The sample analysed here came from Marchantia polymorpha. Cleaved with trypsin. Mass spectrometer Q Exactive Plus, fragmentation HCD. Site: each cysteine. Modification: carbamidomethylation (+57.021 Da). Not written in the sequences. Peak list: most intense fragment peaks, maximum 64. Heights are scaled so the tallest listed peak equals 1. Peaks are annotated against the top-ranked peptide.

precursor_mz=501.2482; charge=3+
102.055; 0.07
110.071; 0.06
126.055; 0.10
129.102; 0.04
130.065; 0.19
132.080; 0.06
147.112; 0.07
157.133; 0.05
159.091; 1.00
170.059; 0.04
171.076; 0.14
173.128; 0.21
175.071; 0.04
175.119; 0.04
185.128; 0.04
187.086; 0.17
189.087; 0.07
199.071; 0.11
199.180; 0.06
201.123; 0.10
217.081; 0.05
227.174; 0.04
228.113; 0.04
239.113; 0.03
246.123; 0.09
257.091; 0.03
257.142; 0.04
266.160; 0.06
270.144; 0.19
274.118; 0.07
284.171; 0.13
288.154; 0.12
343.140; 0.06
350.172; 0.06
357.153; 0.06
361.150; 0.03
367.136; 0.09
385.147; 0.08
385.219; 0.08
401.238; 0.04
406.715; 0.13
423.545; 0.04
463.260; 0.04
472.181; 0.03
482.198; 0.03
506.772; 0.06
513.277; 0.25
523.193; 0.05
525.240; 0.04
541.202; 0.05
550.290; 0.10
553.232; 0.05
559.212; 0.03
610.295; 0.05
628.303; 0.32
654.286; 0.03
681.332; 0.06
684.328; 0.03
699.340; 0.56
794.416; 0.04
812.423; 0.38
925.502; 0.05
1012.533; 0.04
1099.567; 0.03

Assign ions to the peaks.
a1 102.055, Imm-H 110.071, y1-H2O 129.102, y1 147.112, int. LA-CO 157.133, Imm-W 159.091, int. SI-CO 173.128, int. SS 175.071, int. LA 185.128, a2 189.087, b2-H2O 199.071, int. IL-CO 199.180, int. SI 201.123, b2 217.081, int. IL 227.174, int. TH 239.113, int. SW-CO 246.123, y5^2 257.142, y2-H2O 266.160, int. SSI-H2O 270.144, int. SW 274.118, y2 284.171, int. SSI 288.154, int. SWS-H2O 343.140, y7^2 350.172, int. SWS 361.150, b3-H2O 385.147, y3 385.219, int. SSIL 401.238, y8^2 406.715, y9^2 463.260, b4-H2O 472.181, y10^2 506.772, y5 513.277, y11^2 550.290, b5-H2O 559.212, y6-H2O 610.295, y6 628.303, y7-H2O 681.332, y7 699.340, y8-H2O 794.416, y8 812.423, y9 925.502, y10 1012.533, y11 1099.567

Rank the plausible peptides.
1. ESWSSILADGATHK	0.99

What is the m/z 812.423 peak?
The peak at m/z 812.423 is y8: the last 8 residues (LADGATHK), charge 1+.

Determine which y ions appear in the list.
y1, y2, y3, y5, y6, y7, y8, y9, y10 and y11.

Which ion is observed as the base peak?
Identity of m/z 159.091: Imm-W - the immonium ion of tryptophan.